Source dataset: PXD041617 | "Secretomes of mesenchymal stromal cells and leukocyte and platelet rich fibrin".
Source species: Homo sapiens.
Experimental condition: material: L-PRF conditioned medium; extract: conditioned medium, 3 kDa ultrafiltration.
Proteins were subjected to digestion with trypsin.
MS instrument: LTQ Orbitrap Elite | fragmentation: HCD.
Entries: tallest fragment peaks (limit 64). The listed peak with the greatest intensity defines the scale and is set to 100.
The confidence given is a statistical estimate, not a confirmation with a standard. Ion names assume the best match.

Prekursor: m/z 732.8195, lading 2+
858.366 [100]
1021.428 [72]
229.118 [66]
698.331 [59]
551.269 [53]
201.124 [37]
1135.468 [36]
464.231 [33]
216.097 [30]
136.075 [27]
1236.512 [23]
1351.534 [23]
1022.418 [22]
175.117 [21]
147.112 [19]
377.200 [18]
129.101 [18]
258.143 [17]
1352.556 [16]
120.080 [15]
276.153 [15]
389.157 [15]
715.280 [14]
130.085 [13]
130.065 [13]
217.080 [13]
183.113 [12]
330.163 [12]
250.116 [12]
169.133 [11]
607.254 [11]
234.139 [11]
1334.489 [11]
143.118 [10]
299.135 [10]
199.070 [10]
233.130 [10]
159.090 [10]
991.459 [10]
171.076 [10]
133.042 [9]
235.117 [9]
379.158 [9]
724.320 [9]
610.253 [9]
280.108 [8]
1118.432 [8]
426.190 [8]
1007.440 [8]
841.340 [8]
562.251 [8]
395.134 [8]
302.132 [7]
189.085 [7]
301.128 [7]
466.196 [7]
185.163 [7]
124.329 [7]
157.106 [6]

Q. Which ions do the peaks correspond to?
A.
858.37 y(7)
1021.43 y(8)
229.12 b(2)
698.33 y(6)
551.27 y(5)
201.12 a(2)
1135.47 y(9)
464.23 y(4)
216.10 int TN
136.08 imm. Y
1236.51 y(10)
1351.53 y(11)
147.11 y(1)
377.20 y(3)
129.10 y(1)-H2O
258.14 y(2)-H2O
120.08 imm. F
276.15 y(2)
130.09 y(1)-NH3
217.08 int DT
330.16 b(3)
199.07 int DT-H2O
171.08 int ST-H2O
133.04 imm. C(cam)
379.16 int TNY
610.25 y(10)-NH3++
1118.43 y(9)-NH3
426.19 b(4)-H2O
841.34 y(7)-NH3
395.13 int C[Carbamidomethyl]FS
189.09 int ST

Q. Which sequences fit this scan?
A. LDTNYC[Carbamidomethyl]FSSTEK [very high, 99%]

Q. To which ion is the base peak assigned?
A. What appears at m/z 858.366 is y(7), namely the last 7 residues (CFSSTEK), charge 1+.

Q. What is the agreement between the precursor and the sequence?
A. A theoretical m/z of 732.8192 puts the error at +0.4 ppm.

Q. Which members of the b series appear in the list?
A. b2 and b3.